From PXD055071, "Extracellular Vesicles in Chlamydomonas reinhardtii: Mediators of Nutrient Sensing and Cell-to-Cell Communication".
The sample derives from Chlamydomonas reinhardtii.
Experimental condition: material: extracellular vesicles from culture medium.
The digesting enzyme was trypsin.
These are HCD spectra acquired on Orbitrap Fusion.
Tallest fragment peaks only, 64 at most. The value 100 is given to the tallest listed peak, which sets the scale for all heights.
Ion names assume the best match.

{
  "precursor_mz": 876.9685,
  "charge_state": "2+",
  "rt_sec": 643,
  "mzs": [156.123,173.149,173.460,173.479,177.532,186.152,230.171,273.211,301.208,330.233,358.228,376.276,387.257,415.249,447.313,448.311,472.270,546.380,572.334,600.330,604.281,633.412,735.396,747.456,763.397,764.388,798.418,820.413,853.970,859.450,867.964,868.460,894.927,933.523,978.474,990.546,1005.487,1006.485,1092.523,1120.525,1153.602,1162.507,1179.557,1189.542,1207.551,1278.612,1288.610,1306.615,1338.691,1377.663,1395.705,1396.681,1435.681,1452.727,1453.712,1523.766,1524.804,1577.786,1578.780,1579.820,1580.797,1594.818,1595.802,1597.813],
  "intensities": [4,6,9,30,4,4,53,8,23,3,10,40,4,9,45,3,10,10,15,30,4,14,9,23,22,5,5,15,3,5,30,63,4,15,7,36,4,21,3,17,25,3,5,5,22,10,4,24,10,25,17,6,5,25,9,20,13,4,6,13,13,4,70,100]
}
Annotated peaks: 376.28 is y1; 447.31 is y2; 546.38 is y3; 633.41 is y4; 747.46 is y5; 933.52 is y7; 990.55 is y8; 1153.60 is y9; 1338.69 is y11; 1395.71 is y12; 1452.73 is y13; 301.21 is b1; 358.23 is b2; 415.25 is b3; 472.27 is b4; 600.33 is b5; 763.40 is b6; 820.41 is b7; 1006.49 is b9; 1120.53 is b10; 1207.55 is b11; 1306.62 is b12; 1377.66 is b13; 1189.54 is b11-H2O; 1288.61 is b12-H2O; 273.21 is a1; 330.23 is a2; 387.26 is a3; 572.33 is a5; 735.40 is a6; 1092.52 is a10; 1179.56 is a11; 867.96 is p-H2O++; 868.46 is p-NH3++; 230.17 is whole tag
Likeliest peptide: [TMT6plex]-AGGGQYGGENSVAK[TMT6plex] (confidence 0.99)
Formula: C69[13C]8H123N19[15N]2O25
Calculated monoisotopic mass: 1751.9208 Da
Matched intensity: 65%
Cleavages seen: 12 of 13
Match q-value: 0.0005
Source protein: Uncharacterized protein (CHLRE_13g577352v5, A0A2K3D081)
Location: 1422-1435
Observed mass: 1751.922 Da